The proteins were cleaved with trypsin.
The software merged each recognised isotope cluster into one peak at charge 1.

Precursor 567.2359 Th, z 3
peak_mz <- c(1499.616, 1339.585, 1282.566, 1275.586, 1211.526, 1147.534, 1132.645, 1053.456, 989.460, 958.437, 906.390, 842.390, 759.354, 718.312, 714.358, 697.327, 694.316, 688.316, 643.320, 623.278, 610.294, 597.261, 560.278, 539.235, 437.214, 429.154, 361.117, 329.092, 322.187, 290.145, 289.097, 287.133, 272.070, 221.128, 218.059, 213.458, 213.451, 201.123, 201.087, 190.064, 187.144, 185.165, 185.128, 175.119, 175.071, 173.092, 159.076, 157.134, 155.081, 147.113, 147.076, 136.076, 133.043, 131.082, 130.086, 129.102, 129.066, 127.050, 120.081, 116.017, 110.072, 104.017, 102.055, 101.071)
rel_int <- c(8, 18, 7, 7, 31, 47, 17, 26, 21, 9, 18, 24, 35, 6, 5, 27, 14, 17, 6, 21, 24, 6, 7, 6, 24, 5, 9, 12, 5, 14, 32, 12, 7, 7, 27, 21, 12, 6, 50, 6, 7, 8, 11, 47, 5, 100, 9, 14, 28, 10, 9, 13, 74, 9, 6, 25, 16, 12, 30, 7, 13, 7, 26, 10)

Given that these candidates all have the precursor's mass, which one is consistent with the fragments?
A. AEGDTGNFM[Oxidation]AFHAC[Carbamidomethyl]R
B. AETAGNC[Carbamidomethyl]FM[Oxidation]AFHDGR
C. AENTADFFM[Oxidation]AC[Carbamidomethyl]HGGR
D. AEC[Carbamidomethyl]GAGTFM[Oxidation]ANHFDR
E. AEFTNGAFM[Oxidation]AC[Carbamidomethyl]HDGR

Answer: D
Match counts for b and y ions: 3 for A, 3 for B, 3 for C, 13 for D and 3 for E.

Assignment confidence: near certain
Interpreted peaks:
ion	m/z
immonium E	102.055
immonium H	110.072
immonium F	120.081
immonium C(cam)	133.043
a2	173.092
y1	175.119
b2	201.087
int GAGT	287.133
int C[Carbamidomethyl]GA	289.097
y2	290.145
b3	361.117
y3	437.214
y10-H2O(2+)	597.261
y5	688.316
y6	759.354
y7-CH4SO	842.390
y7	906.390
y8-CH4SO	989.460
y8	1053.456
y10-CH4SO	1147.534
y10	1211.526
y12-CH4SO	1275.586
y11	1282.566
y12	1339.585
y13	1499.616